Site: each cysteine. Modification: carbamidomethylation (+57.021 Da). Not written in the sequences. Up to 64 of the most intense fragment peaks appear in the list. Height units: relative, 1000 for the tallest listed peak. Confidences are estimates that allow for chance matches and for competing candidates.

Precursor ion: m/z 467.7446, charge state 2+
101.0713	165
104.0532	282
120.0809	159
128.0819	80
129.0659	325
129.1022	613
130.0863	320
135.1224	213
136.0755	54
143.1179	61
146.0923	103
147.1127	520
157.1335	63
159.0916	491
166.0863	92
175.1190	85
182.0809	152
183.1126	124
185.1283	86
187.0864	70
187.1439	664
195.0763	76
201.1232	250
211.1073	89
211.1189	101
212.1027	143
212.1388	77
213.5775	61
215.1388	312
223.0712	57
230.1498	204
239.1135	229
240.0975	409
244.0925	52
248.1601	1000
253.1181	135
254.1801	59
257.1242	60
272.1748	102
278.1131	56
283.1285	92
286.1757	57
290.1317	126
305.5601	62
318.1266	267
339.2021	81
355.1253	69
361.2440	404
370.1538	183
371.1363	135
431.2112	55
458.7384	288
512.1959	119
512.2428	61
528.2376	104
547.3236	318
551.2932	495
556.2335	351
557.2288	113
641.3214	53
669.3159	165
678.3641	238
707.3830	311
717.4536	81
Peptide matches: {"QQMWITK": 0.99}
Modifications: none | Cleavages seen: 5 of 6 | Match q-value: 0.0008 | Species: Mus musculus | Measured neutral mass: 933.475 Da | Specificity: one end was not made by the enzyme
Peaks accounted for: y1 at 147.1127, y2 at 248.1601, y3 at 361.2440, y4 at 547.3236, y5 at 678.3641, b2 at 257.1242, y1-H2O at 129.1022, y1-NH3 at 130.0863, y2-H2O at 230.1498, b2-H2O at 239.1135, b2-NH3 at 240.0975, b3-H2O at 370.1538, b3-NH3 at 371.1363, b4-H2O at 556.2335, b5-H2O at 669.3159, a1 at 101.0713, p-H2O^2+ at 458.7384, int. IT-CO at 187.1439, int. IT at 215.1388, int. MW-CO at 290.1317, int. MW at 318.1266, int. MWI at 431.2112, imm. M at 104.0532, imm. W at 159.0916

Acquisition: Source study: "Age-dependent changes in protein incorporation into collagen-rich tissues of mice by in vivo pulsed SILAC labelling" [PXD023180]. Organism of origin: Mus musculus. Conditions of this sample: treatment: pulsed SILAC heavy lysine diet. The proteins were cleaved with trypsin. Fragmentation = HCD.